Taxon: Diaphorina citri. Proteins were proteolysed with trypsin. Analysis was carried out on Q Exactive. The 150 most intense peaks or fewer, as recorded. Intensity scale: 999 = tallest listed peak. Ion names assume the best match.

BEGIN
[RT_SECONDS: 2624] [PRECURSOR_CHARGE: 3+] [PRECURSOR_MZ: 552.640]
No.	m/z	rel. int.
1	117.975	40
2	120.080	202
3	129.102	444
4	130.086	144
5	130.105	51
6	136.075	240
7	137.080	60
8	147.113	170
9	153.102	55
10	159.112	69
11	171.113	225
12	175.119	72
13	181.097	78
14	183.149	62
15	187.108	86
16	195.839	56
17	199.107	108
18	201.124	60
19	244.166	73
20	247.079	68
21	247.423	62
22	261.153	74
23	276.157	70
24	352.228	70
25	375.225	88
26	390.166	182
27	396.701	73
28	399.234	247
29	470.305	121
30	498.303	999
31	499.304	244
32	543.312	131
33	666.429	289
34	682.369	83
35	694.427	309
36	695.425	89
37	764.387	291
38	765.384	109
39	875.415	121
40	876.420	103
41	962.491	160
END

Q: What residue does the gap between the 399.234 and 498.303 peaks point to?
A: The match is valine (V): gap 99.069, residue mass 99.068.

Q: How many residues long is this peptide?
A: 14 residues.

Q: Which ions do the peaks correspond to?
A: 147.113: y1; 276.157: y2; 375.225: y3; 764.387: y6; 962.491: y8; 399.234: b3; 498.303: b4; 694.427: b6; 129.102: y1-H2O; 130.086: y1-NH3; 682.369: b12-NH3++; 666.429: a6; 171.113: internal-PT-CO; 181.097: internal-PT-H2O; 199.107: internal-PT; 390.166: internal-PYE; 136.075: Imm-Y; 130.105: y1-H2O isotope; 137.080: Imm-Y isotope; 499.304: b4 isotope; 695.425: b6 isotope; 765.384: y6 isotope

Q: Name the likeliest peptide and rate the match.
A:
* RIEVPVPTPYEVEK 0.99

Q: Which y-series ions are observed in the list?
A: y1, y2, y3, y6 and y8.